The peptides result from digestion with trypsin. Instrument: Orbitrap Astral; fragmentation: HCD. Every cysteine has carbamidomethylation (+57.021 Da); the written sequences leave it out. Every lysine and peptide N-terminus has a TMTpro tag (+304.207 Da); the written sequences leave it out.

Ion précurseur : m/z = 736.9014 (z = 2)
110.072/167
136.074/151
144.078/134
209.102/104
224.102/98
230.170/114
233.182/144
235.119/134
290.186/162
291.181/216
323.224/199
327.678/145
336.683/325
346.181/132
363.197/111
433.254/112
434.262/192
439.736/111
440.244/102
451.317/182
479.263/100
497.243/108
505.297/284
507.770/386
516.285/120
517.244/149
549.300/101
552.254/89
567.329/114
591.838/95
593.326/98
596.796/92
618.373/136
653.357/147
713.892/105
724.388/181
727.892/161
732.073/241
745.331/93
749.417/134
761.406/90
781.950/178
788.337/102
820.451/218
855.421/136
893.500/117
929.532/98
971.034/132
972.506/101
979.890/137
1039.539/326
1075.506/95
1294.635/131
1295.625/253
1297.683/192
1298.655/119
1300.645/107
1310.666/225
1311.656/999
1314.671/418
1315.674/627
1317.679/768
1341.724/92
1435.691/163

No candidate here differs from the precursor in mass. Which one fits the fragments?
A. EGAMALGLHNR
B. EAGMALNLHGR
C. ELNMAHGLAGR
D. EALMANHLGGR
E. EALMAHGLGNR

E, which is EALMAHGLGNR. The b and y ion matches total 2 for A, 3 for B, 2 for C, 9 for D and 13 for E.

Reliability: confident
Peak labels:
| m/z | ion |
|---|---|
| 110.07 | immonium H |
| 346.18 | y3 |
| 434.26 | b1 |
| 479.26 | b6(2+) |
| 505.30 | b2 |
| 507.77 | b7(2+) |
| 516.29 | y5 |
| 618.37 | b3 |
| 653.36 | y6 |
| 724.39 | y7 |
| 727.89 | p-18(2+) |
| 749.42 | b4 |
| 820.45 | b5 |
| 855.42 | y8 |
| 1039.54 | y10 |